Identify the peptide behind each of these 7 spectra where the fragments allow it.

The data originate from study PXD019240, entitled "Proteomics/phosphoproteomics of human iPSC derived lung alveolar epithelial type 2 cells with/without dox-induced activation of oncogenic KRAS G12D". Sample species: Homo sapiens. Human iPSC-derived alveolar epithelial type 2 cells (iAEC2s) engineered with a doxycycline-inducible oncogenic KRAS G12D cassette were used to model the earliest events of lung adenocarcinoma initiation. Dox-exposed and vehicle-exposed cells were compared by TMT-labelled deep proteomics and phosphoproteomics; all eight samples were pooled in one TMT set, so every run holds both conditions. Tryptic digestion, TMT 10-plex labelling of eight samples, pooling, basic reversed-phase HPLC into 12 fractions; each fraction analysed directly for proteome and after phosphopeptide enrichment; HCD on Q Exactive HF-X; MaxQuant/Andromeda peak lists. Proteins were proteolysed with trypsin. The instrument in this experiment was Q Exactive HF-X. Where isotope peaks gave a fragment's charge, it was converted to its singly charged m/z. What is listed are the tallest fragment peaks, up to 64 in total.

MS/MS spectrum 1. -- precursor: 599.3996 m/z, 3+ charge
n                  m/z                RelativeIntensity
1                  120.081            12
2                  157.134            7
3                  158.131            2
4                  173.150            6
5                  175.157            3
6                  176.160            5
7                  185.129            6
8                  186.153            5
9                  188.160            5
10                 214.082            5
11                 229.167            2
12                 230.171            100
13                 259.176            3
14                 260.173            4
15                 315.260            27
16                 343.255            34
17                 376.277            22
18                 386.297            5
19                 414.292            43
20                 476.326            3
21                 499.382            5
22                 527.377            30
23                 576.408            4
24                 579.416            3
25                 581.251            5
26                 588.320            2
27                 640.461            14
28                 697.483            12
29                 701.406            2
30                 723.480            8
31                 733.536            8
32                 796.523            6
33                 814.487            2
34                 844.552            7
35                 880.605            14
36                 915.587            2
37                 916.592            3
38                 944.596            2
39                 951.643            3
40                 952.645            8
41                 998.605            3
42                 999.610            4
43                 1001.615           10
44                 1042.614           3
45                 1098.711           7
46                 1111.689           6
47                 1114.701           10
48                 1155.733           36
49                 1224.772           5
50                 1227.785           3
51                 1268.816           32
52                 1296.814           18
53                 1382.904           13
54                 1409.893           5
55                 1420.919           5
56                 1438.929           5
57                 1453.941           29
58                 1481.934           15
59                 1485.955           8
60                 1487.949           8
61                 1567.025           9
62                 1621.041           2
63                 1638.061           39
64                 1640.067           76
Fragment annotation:
  376.277 y1 +K(tmt)
  733.536 y2 +K(tmt)
  880.605 y3 +F
  951.643 y4 +A
  476.326 y4^2
  1098.711 y5 +F
  1155.733 y6 +G
  1268.816 y7 +L
  343.255 b1 +(tmt)-I
  414.292 b2 +A
  527.377 b3 +I
  640.461 b4 +L
  697.483 b5 +G
  844.552 b6 +F
  915.587 b7 +A
  315.260 a1
  386.297 a2
  499.382 a3
  120.081 immonium F
  230.171 cleaved tag
  916.592 b7 13C
  952.645 y4 13C
First choice: (tmt)-IAILGFAFK(tmt)K(tmt) at M+1
Conf.: 99%
PTMs: a TMT 6/10/11-plex tag on the N-terminus, a TMT 6/10/11-plex tag on K9 and a TMT 6/10/11-plex tag on K10 | Neutral mass: 1795.177 Da (M+1 peak)

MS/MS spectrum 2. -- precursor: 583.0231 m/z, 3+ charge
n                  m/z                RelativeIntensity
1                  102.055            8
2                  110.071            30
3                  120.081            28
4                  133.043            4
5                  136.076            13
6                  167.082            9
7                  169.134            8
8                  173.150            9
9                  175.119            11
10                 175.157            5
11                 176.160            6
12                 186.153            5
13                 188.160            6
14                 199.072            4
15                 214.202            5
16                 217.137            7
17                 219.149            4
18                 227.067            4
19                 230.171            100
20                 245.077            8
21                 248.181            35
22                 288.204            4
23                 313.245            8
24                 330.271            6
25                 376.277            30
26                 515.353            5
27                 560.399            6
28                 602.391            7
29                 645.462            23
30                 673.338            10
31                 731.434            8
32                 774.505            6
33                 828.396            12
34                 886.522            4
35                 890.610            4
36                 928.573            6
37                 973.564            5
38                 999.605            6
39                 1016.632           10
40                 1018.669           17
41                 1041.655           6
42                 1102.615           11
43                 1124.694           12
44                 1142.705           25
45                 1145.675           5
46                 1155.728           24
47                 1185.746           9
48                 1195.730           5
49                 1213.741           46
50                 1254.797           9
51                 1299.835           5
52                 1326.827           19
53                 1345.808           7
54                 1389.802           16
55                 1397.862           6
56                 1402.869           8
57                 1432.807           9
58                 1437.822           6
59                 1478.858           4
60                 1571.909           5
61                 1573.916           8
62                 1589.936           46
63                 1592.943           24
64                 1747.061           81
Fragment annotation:
  376.277 y1 +K(tmt)
  645.462 y3 +IR
  774.505 y4 +E
  1016.632 y6 +LE
  1145.675 y7 +E
  602.391 b3 +LMK(tmt)
  731.434 b4 +E
  973.564 b6 +LE
  515.353 y2-17
  886.522 y5-17
  999.605 y6-17
  217.137 a2
  1747.061 precursor
  102.055 immonium E
  230.171 cleaved tag
First choice: LMK(tmt)ELEEIRK(tmt)
Conf.: 80%
Neutral mass: 1746.047 Da

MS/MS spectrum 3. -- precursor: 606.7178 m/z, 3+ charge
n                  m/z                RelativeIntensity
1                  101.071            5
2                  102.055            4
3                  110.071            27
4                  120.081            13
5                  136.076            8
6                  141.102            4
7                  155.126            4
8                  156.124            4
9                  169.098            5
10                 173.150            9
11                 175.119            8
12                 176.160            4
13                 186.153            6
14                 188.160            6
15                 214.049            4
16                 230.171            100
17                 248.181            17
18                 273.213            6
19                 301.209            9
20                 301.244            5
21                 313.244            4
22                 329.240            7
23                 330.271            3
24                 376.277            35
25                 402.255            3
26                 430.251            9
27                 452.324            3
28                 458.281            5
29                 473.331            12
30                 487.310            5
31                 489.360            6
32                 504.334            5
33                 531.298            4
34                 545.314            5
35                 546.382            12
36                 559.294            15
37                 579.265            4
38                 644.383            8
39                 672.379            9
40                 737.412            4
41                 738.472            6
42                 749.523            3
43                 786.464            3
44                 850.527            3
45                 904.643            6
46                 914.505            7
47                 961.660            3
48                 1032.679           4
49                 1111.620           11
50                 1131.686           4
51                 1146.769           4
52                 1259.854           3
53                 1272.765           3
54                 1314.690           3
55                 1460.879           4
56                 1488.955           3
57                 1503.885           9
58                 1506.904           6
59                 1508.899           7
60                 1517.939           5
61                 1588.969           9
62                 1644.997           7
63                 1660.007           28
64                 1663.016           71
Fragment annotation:
  376.277 y1 +K(tmt)
  489.360 y2 +L
  546.382 y3 +G
  452.324 y4^2 +K(tmt)
  1032.679 y5 +E
  301.209 b1 +(tmt)-A
  430.251 b2 +E
  559.294 b3 +E
  672.379 b4 +I
  914.505 b6 +LE
  273.213 a1
  402.255 a2
  531.298 a3
  644.383 a4
  102.055 immonium E
  230.171 cleaved tag
First choice: (tmt)-AEEILEK(tmt)GLK(tmt) at M+1
Conf.: 99%
PTMs: a TMT 6/10/11-plex tag on the N-terminus, a TMT 6/10/11-plex tag on K7 and a TMT 6/10/11-plex tag on K10 | Neutral mass: 1817.132 Da (M+1 peak)

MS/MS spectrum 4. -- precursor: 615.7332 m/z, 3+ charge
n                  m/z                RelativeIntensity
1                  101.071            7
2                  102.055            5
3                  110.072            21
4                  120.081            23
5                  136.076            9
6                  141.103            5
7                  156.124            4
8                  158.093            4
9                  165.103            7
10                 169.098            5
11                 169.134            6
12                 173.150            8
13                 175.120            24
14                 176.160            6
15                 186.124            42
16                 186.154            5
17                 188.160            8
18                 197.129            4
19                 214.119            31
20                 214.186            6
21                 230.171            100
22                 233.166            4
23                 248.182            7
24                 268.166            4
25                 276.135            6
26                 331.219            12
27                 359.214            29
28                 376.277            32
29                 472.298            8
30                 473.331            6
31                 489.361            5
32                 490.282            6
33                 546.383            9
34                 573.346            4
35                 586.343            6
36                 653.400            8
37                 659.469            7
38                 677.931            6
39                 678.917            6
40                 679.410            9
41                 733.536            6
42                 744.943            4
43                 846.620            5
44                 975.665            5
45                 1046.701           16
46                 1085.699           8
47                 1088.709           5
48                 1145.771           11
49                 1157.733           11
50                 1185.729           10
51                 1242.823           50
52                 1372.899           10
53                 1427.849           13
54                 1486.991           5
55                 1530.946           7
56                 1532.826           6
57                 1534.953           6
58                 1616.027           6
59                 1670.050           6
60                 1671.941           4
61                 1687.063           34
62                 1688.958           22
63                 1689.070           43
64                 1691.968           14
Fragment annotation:
  376.277 y1 +K(tmt)
  489.361 y2 +I
  546.383 y3 +G
  659.469 y4 +L
  1145.771 y6 +K(tmt)E
  1372.899 y9 +GGI
  359.214 b1 +(tmt)-E
  472.298 b2 +I
  586.343 b4 +GG
  1185.729 b7 +IK(tmt)E
  331.219 a1
  1157.733 a7
  102.055 immonium E
  230.171 cleaved tag
First choice: (tmt)-EIGGIK(tmt)ELGIK(tmt) at M+1
Conf.: 99%
PTMs: a TMT 6/10/11-plex tag on the N-terminus, a TMT 6/10/11-plex tag on K6 and a TMT 6/10/11-plex tag on K11 | Neutral mass: 1844.178 Da (M+1 peak)

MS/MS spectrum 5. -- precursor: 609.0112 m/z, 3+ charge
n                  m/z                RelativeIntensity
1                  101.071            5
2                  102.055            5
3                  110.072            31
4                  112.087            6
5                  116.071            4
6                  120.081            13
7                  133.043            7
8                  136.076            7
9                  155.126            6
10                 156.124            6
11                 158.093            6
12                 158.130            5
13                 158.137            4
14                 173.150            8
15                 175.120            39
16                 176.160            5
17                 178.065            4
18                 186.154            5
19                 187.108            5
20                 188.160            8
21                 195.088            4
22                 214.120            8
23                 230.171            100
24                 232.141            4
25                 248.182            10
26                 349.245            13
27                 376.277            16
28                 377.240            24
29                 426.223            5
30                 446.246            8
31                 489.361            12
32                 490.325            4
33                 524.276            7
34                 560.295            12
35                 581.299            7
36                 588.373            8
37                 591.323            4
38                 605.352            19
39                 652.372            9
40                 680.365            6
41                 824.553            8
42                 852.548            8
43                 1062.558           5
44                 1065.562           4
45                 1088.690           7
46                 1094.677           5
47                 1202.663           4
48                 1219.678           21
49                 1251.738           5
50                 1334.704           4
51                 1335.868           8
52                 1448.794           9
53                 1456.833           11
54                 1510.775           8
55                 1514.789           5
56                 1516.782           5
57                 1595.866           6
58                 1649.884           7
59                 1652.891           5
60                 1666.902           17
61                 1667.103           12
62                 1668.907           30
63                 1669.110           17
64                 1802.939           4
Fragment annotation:
  175.120 y1 +R
  232.141 y2 +G
  426.223 y4 +GH
  1219.678 y9
  1334.704 y10 +D
  377.240 b1 +(tmt)-F
  490.325 b2 +I
  605.352 b3 +D
  1251.738 b7
  158.093 y1-17
  1202.663 y9-17
  349.245 a1
  110.072 immonium H
  112.087 immonium R-17
  120.081 immonium F
  230.171 cleaved tag
First choice: (tmt)-FIDTTSK(tmt)FGHGR at M+1
Conf.: 99%
PTMs: a TMT 6/10/11-plex tag on the N-terminus and a TMT 6/10/11-plex tag on K7 | Neutral mass: 1824.012 Da (M+1 peak)

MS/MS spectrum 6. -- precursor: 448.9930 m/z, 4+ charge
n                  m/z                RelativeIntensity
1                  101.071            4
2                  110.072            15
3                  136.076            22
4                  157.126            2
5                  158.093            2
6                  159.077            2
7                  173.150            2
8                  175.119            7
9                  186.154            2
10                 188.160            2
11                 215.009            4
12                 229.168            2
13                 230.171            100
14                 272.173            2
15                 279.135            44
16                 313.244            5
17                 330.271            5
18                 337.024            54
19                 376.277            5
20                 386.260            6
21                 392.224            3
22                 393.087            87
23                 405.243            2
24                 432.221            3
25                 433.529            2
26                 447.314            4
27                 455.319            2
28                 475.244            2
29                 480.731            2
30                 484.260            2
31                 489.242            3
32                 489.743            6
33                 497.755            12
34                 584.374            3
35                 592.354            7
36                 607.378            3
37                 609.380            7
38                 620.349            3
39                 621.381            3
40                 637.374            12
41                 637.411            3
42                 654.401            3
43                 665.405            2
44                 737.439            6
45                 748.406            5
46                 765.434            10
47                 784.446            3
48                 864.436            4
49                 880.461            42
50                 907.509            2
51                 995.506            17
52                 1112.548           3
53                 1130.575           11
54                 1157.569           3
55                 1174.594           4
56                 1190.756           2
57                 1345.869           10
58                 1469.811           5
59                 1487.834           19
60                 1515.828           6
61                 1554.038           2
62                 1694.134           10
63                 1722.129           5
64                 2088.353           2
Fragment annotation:
  279.135 y2 +PY
  637.374 b4
  765.434 b5 +Q
  880.461 b6 +N(deam)
  497.755 b7^2 +N
  1157.569 b8 +Y
  620.349 b4-17
  748.406 b5-17
  432.221 b6-17^2
  489.242 b7-17^2
  609.380 a4
  737.439 a5
  101.071 immonium Q
  110.072 immonium H
  136.076 immonium Y
  230.171 cleaved tag
First choice: (tmt)-RGGHQN(deam)NYK(tmt)PY
Conf.: 85%
Competing matches: (tmt)-RGGHQNN(deam)YK(tmt)PY (10%)
The site of the modification is ambiguous.
PTMs: a TMT 6/10/11-plex tag on the N-terminus, deamidation on N6 and a TMT 6/10/11-plex tag on K9 | Precursor mass error: +0.4 ppm | Neutral mass: 1791.943 Da

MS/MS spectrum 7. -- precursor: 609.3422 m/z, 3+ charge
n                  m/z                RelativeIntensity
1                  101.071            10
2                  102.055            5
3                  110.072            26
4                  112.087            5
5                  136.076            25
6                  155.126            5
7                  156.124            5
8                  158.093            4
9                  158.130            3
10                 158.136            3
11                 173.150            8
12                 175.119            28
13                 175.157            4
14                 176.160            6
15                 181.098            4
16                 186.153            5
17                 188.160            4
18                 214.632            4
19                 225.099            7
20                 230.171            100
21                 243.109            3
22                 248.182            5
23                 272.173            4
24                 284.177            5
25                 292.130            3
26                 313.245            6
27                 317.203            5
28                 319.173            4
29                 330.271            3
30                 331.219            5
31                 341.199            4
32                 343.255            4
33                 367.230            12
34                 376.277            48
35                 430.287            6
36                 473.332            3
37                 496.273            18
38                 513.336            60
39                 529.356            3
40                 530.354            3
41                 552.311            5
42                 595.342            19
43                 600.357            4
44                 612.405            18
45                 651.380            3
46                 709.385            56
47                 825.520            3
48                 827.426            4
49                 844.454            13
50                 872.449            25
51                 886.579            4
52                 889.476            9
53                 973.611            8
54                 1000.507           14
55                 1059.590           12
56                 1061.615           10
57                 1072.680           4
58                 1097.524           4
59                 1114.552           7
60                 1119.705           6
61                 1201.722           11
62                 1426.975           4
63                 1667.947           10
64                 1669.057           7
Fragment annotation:
  376.277 y1 +K(tmt)
  513.336 y2 +H
  612.405 y3 +V
  825.520 y5 +NV
  367.230 b1 +(tmt)-H
  496.273 b2 +E
  595.342 b3 +V
  709.385 b4 +N
  872.449 b5 +Y
  1000.507 b6 +Q
  1114.552 b7 +N
  1097.524 b7-17
  844.454 a5
  243.109 internal-QN
  292.130 internal-YQ
  101.071 immonium Q
  102.055 immonium E
  110.072 immonium H
  136.076 immonium Y
  230.171 cleaved tag
First choice: (tmt)-HEVNYQNVVHK(tmt) at M+1
Conf.: 99%
PTMs: a TMT 6/10/11-plex tag on the N-terminus and a TMT 6/10/11-plex tag on K11 | Neutral mass: 1825.005 Da (M+1 peak)